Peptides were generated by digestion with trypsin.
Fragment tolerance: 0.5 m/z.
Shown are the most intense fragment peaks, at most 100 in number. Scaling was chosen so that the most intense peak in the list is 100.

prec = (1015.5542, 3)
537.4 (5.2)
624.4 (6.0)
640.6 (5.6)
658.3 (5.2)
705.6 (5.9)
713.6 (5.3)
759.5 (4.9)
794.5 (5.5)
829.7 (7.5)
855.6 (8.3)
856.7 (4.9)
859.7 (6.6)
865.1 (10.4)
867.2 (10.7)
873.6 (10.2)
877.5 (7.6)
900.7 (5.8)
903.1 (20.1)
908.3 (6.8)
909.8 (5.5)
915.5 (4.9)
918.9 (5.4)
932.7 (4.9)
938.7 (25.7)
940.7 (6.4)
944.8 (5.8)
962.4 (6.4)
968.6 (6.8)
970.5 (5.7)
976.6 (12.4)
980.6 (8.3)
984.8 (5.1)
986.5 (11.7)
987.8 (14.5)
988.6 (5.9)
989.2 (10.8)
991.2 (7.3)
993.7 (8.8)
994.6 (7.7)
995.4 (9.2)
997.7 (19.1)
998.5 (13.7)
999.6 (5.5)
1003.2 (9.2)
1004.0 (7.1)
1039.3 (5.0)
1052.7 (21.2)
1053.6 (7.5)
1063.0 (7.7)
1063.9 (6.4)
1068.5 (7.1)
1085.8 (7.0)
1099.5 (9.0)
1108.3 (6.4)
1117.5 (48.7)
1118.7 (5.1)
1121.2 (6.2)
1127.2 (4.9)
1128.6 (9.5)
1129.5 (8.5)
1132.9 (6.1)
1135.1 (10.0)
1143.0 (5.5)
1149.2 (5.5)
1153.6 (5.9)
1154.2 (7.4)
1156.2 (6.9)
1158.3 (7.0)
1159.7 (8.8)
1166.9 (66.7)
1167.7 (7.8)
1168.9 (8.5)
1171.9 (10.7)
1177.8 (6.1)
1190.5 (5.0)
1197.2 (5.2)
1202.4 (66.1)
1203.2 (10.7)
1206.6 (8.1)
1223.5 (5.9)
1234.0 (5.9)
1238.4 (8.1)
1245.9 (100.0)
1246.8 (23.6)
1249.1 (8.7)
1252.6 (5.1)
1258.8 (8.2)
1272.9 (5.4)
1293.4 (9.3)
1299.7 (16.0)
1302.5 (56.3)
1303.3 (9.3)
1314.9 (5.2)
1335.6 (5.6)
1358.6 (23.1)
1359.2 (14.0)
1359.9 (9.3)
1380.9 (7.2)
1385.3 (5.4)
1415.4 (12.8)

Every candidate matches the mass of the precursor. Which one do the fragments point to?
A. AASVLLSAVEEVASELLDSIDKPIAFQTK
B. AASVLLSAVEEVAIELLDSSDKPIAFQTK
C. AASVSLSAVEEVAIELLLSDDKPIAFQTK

A
Matched b and y ions by option: 17 for A, 15 for B and 9 for C.

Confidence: 0.99
Ion assignments:
| m/z | ion |
|---|---|
| 932.7 | y8 |
| 903.1 | y16^2+ |
| 938.7 | y17^2+ |
| 1052.7 | y19^2+ |
| 1117.5 | y20^2+ |
| 1166.9 | y21^2+ |
| 1202.4 | y22^2+ |
| 1245.9 | y23^2+ |
| 1302.5 | y24^2+ |
| 1358.6 | y25^2+ |
| 537.4 | b6-H2O |
| 794.5 | b9-H2O |